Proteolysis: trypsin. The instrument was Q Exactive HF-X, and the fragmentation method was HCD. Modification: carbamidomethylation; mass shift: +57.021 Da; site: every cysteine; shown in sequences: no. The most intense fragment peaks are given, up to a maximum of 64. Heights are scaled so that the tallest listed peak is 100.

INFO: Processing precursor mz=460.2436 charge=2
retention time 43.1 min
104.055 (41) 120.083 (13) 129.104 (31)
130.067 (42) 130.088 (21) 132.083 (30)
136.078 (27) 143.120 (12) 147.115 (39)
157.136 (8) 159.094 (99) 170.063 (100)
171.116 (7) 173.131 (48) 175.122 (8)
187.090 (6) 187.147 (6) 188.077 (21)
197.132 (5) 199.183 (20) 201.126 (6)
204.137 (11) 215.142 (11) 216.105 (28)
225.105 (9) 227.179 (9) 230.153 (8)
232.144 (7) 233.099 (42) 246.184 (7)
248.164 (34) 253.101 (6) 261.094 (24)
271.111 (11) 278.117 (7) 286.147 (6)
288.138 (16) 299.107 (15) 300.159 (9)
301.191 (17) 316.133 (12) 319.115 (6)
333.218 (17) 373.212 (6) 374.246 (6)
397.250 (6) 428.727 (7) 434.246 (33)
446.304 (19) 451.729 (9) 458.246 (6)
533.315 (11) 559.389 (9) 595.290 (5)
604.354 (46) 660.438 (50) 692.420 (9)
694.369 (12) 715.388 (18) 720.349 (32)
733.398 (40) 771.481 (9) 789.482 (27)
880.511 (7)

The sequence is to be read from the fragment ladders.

Since the precursor at m/z 460.2436 has charge 2+, its neutral mass is 918.473 Da.

y ladder, read from the C-terminal end, beginning with water plus a proton (19.018):
y1 147.115: +128.097 = K
y2 248.164: +101.049 = T
y3 434.246: +186.082 = W
y4 533.315: +99.069 = V
y5 604.354: +71.039 = A
y6 733.398: +129.044 = E
Going from the last y ion to the whole peptide (MH+): 186.08 = W

The peptide that matches is WEAVWTK, with a calculated mass of 918.460 Da.

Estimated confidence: 99%
Interpreted peaks:
* 147.115 = y1
* 248.164 = y2
* 434.246 = y3
* 533.315 = y4
* 604.354 = y5
* 733.398 = y6
* 316.133 = b2
* 129.104 = y1-H2O
* 130.088 = y1-NH3
* 230.153 = y2-H2O
* 715.388 = y6-H2O
* 288.138 = a2
* 451.729 = parent-NH3²⁺
* 300.159 = EAV internal
* 458.246 = AVWT internal
* 159.094 = imm(W)
Apparently also in the isolation window: METILSVK, charge 2, m/z 460.77; its peaks: y2 246.184, b2 261.094, y3 333.218, y4 446.304, y5 559.389, y6 660.438, y7 789.482